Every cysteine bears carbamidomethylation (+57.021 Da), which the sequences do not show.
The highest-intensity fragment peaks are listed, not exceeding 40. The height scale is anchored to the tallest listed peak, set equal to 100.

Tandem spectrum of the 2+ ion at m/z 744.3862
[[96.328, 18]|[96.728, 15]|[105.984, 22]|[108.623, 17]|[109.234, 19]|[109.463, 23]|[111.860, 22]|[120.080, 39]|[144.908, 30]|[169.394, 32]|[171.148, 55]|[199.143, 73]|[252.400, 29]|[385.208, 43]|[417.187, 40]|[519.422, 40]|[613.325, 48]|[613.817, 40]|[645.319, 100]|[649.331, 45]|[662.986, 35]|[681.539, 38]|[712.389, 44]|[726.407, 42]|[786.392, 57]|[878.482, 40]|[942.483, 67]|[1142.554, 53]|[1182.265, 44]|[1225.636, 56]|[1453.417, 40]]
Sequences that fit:
1. VVFAEGVHQNM(ox)LK 90%
Elemental formula: C66H106N18O19S | Mass error: -1.6 ppm | Cleavages seen: 5 of 12 | Measured neutral mass: 1486.758 Da | Order not fixed by the main ion series: A4-E5, G6-V7, Q9-K13
Fragment assignments: 645.319 is y11 2+ | 199.143 is b2 | 942.483 is y8 | 786.392 is y6 | 1225.636 is y11-CH4SO | 171.148 is a2 | 1142.554 is y10 | 649.331 is y5 | 712.389 is precursor-CH4SO 2+ | 878.482 is y8-CH4SO | 120.080 is imm. F

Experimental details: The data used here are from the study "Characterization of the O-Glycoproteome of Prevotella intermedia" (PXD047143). Derived from Prevotella intermedia ATCC 25611 = DSM 20706. Recorded for this sample: strain: ATCC 25611. Digestion was done with trypsin. Spectra were acquired on Orbitrap Fusion Lumos.